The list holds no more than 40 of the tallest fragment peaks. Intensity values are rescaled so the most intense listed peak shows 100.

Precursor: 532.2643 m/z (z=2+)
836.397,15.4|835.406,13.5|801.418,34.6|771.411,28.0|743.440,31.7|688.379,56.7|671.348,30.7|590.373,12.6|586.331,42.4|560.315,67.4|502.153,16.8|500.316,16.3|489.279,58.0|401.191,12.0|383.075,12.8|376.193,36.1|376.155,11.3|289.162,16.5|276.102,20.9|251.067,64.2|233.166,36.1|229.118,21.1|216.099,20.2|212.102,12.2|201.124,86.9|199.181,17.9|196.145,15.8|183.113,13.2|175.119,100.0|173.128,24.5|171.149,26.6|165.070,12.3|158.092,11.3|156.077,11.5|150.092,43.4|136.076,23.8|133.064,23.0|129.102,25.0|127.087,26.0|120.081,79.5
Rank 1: DLM(ox)QALSNR (near certain, 99%)
Modified residues: oxidation on M3
Monoisotopic mass: 1062.5128 Da
Intensity explained: 45%
Bonds covered: 7 of 8
Taxon: Salpingoeca rosetta
Observed mass: 1062.514 Da
Order not shown by the fragments: D1-L2
Fragment assignments: 158.09 -> y1-NH3; 175.12 -> y1; 201.12 -> a2; 229.12 -> b2; 276.10 -> internal-M(ox)Q; 289.16 -> y2; 376.16 -> b3; 376.19 -> y3; 489.28 -> y4; 560.32 -> y5; 671.35 -> y6-NH3; 688.38 -> y6; 771.41 -> y7-CH4SO; 835.41 -> y7

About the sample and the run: The peptides result from digestion with trypsin.